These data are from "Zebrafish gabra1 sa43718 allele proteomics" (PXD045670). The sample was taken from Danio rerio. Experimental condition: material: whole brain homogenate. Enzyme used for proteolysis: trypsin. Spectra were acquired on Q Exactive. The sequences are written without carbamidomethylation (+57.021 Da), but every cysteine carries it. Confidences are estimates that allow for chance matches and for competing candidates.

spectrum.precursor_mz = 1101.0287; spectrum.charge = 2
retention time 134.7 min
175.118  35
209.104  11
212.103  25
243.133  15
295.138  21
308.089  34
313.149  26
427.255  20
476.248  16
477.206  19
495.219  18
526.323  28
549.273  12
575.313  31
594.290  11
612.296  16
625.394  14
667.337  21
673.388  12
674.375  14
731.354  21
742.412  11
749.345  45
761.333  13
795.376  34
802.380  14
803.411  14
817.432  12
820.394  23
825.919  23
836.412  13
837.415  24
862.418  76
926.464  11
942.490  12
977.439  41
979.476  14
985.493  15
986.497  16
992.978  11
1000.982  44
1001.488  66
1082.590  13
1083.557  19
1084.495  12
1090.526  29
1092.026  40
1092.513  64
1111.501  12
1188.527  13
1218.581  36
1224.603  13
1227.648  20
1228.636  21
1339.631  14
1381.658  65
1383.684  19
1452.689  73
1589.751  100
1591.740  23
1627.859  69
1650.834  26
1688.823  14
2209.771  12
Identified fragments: y13 (1589.751) | y7 (862.418) | b13 (1452.689) | y17^2 isotope (1001.488) | y11 (1381.658) | prec-NH3^2 (1092.513) | b7 (749.345) | y17^2 (1000.982) | y8 (977.439) | prec-H2O^2 (1092.026) | y10 (1218.581) | y1 (175.118) | y13^2 (795.376) | y9 (1090.526) | int(PNT) (313.149) | int(PN) (212.103) | b8 (820.394) | int(PNT-H2O) (295.138) | b7-H2O (731.354) | b5-H2O (495.219) | int(AYQL) (476.248) | b6 (612.296) | y14 (1688.823) | b12 (1339.631) | b8-H2O (802.380) | y14-NH3^2 (836.412) | b11 (1224.603) | int(PNTVH) (549.273) | b10 (1111.501) | int(HA) (209.104) | b6-H2O (594.290)
Rank 1: EAPNTVHAYQLDIGTQQCR, 99%
PTMs: only the fixed ones; Monoisotopic mass: 2200.0331 Da; Error: +4.4 ppm; Bond coverage: 11 of 18; Protein: NADH dehydrogenase [ubiquinone] 1 alpha subcomplex subunit 6 (ndufa6, Q8AW03); Residues whose order the peaks leave open: E1-A2, P3-T5, G14-C18